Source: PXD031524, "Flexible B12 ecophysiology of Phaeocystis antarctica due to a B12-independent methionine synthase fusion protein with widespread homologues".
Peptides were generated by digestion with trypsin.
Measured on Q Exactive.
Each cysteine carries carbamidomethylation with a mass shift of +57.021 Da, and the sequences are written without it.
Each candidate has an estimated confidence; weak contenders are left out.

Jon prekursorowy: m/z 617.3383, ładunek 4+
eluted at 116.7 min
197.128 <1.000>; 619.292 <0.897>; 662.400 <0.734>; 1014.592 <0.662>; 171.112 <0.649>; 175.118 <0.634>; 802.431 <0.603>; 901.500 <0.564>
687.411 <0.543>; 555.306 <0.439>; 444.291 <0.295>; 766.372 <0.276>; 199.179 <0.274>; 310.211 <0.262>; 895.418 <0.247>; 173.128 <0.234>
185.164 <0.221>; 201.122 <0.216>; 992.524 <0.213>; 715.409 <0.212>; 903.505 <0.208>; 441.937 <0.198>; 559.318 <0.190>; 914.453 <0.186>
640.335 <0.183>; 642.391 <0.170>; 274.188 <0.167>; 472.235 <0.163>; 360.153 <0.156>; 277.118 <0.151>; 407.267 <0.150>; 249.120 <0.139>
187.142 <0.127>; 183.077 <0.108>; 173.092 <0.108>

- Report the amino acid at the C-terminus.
  Arginine, i.e. R.

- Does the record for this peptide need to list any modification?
  The answer is yes: oxidation on M2.

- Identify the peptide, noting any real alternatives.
  1. RM[Oxidation]PAFFETFPVILVDKDGIVR | 0.99

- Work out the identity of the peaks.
  175.12 y1
274.19 y2
444.29 y4
559.32 y5
687.41 y6
802.43 y7
901.50 y8
1014.59 y9
662.40 y12++
441.94 y12+++
472.24 b4
619.29 b5
766.37 b6
895.42 b7
171.11 GI internal
197.13 PV internal
249.12 TF internal
277.12 FE internal
310.21 PVI internal

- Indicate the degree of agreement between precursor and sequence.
  The m/z should be 617.3358 in theory, so the error is +4.1 ppm.